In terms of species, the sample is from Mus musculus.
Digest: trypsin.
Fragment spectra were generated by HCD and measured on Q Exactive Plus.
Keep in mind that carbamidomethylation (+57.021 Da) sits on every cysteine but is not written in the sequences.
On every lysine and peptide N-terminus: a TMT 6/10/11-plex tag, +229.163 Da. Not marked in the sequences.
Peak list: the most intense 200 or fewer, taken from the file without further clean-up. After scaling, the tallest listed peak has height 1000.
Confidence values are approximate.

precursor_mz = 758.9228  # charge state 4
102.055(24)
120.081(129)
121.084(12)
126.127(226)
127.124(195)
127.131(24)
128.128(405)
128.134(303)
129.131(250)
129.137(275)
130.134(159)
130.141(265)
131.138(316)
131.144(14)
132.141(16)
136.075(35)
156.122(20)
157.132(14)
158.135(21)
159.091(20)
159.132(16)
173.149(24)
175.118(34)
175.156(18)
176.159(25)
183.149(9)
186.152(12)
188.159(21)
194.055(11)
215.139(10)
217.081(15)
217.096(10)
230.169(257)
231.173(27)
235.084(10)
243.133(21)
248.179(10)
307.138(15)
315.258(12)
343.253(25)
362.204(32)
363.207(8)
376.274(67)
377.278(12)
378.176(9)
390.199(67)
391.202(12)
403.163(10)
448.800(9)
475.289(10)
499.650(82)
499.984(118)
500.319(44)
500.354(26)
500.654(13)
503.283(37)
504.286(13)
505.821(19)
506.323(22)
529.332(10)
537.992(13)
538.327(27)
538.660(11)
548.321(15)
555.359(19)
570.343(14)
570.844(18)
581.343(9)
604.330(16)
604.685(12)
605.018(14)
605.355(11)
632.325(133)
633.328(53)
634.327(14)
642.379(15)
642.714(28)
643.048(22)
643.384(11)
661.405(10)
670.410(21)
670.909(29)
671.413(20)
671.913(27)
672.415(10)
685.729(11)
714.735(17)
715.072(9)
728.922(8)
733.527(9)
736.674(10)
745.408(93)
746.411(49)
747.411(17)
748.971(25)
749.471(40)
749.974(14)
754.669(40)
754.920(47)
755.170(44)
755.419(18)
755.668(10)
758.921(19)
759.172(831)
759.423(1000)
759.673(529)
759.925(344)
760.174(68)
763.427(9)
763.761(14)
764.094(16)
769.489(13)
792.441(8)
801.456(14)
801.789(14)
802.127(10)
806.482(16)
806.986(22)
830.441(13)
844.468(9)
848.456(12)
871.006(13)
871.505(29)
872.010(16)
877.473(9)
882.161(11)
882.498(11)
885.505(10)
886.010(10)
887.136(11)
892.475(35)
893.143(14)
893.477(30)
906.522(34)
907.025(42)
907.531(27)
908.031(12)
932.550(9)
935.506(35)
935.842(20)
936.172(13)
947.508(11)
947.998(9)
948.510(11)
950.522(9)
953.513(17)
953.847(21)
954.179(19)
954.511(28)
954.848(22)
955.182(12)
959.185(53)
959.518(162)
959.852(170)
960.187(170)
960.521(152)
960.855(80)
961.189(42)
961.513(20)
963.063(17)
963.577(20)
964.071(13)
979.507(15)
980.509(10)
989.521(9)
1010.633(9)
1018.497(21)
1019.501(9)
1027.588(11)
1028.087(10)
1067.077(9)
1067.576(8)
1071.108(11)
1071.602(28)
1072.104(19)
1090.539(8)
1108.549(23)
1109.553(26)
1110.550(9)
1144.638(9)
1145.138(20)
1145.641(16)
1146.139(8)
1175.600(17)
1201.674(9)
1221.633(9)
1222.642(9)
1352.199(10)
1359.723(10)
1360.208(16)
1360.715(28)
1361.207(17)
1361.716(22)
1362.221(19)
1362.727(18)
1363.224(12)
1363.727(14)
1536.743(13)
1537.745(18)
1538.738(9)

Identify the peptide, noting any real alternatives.
1. CLELFSELAEDKENYKK, 0.99

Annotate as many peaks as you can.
[(102.055, "imm(E)"), (120.081, "imm(F)"), (121.084, "imm(F) M+1"), (126.127, "tag reporter"), (127.124, "tag reporter"), (127.131, "tag reporter"), (128.128, "tag reporter"), (128.134, "tag reporter"), (129.131, "tag reporter"), (129.137, "tag reporter"), (130.134, "tag reporter"), (130.141, "tag reporter"), (131.138, "tag reporter"), (131.144, "tag reporter"), (132.141, "tag reporter M+1"), (136.075, "imm(Y)"), (230.169, "tag ion"), (231.173, "tag ion M+1"), (362.204, "a1+"), (363.207, "a1+ M+1"), (376.274, "y1+"), (377.278, "y1+ M+1"), (390.199, "b1+"), (391.202, "b1+ M+1"), (448.800, "y3++"), (475.289, "a2+"), (499.650, "y6+++"), (499.984, "y6+++ M+1"), (500.319, "y6+++ M+2"), (500.654, "y6+++ M+3"), (503.283, "b2+"), (504.286, "b2+ M+1"), (505.821, "y4++"), (506.323, "y4++ M+1"), (537.992, "y7+++"), (570.343, "y5++"), (570.844, "y5++ M+1"), (604.330, "a3+"), (604.685, "y9+++"), (605.018, "y9+++ M+1"), (605.355, "y9+++ M+2"), (632.325, "b3+"), (633.328, "b3+ M+1"), (634.327, "b3+ M+2"), (642.379, "y10+++"), (642.714, "y10+++ M+1"), (643.048, "y10+++ M+2"), (643.384, "y10+++ M+3"), (733.527, "y2+"), (745.408, "b4+"), (746.411, "b4+ M+1"), (747.411, "b4+ M+2"), (748.971, "y6++"), (749.471, "y6++ M+1"), (749.974, "y6++ M+2"), (754.669, "precursor-NH3++++"), (754.920, "precursor-NH3++++ M+1"), (755.170, "precursor-NH3++++ M+2"), (755.419, "precursor-NH3++++ M+3"), (758.921, "precursor++++"), (763.427, "y13+++"), (763.761, "y13+++ M+1"), (764.094, "y13+++ M+2"), (806.482, "y7++"), (806.986, "y7++ M+1"), (871.006, "y8++"), (892.475, "b5+"), (893.477, "b5+ M+1"), (906.522, "y9++"), (907.025, "y9++ M+1"), (907.531, "y9++ M+2"), (908.031, "y9++ M+3"), (947.508, "b12++"), (963.063, "y10++"), (979.507, "b6+"), (980.509, "b6+ M+1"), (1010.633, "y4+"), (1027.588, "y11++"), (1028.087, "y11++ M+1"), (1071.108, "y12++"), (1071.602, "y12++ M+1"), (1072.104, "y12++ M+2"), (1090.539, "b7-H2O+"), (1108.549, "b7+"), (1109.553, "b7+ M+1"), (1110.550, "b7+ M+2"), (1144.638, "y13++"), (1145.138, "y13++ M+1"), (1145.641, "y13++ M+2"), (1146.139, "y13++ M+3"), (1221.633, "b8+"), (1222.642, "b8+ M+1"), (1536.743, "b11+"), (1537.745, "b11+ M+1"), (1538.738, "b11+ M+2")]

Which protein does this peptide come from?
Heat shock protein HSP 90-beta (Hsp90ab1, P11499), residues 412 to 428.

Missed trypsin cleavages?
It contains 2, located after K12 and K16.

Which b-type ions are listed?
b1, b2, b3, b4, b5, b6, b7, b8, b11 and b12.